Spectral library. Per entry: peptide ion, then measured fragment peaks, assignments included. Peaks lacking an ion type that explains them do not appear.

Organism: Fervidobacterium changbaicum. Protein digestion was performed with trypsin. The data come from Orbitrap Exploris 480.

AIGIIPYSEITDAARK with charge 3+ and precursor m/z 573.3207
129.102/78.99 [y1-H2O]
130.085/11.19 [y1-NH3]
136.075/40.48 [imm(Y)]
147.113/25.51 [y1]
157.133/100.00 [a2]
185.128/42.14 [b2]
242.150/13.41 [b3]
355.233/12.88 [b4]
445.287/21.81 [y4]
452.254/15.42 [y8^2]
477.197/17.10 [internal PYSE]
625.819/79.58 [y11^2]
661.363/23.95 [y6]
815.472/34.75 [b8]
990.522/34.82 [y9]
1153.574/14.53 [y10]
1250.639/52.25 [y11]
P(correct): 0.99

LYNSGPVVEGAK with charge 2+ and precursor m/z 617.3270
129.102/30.00 [y1-H2O]
130.086/3.92 [y1-NH3]
136.076/91.46 [imm(Y)]
147.113/9.94 [y1]
200.138/4.25 [y2-H2O]
201.124/2.85 [y2-NH3]
218.150/23.56 [y2]
249.159/100.00 [a2]
275.170/8.38 [y3]
277.154/42.72 [b2]
350.203/3.46 [y7^2]
391.195/2.45 [b3]
404.214/9.78 [y4]
503.285/13.34 [y5]
699.404/14.14 [y7]
731.361/13.40 [b7]
756.425/16.11 [y8]
843.458/18.81 [y9]
940.479/7.94 [y10-NH3]
957.499/36.34 [y10]
1120.553/5.12 [y11]
P(correct): 0.99

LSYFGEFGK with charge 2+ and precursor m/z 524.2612
120.081/52.83 [imm(F)]
129.102/37.18 [y1-H2O]
130.087/7.21 [y1-NH3]
136.076/100.00 [imm(Y)]
147.113/12.98 [y1]
173.128/32.28 [a2]
183.113/2.91 [b2-H2O]
186.123/4.62 [y2-H2O]
187.072/2.34 [internal GE]
201.123/27.37 [b2]
204.134/22.07 [y2]
205.097/6.18 [internal FG]
223.107/11.66 [internal SY-CO]
251.102/3.23 [internal SY]
277.118/3.63 [internal EF]
333.195/2.60 [y3-H2O]
334.139/15.75 [internal FGE]
346.176/7.37 [b3-H2O]
351.203/34.64 [y3]
368.159/3.40 [internal YFG]
391.160/2.86 [internal GEFG]
480.243/5.33 [y4]
497.204/2.93 [internal YFGE]
537.266/39.28 [y5]
684.334/40.41 [y6]
847.396/29.42 [y7]
934.434/39.60 [y8]
P(correct): 0.99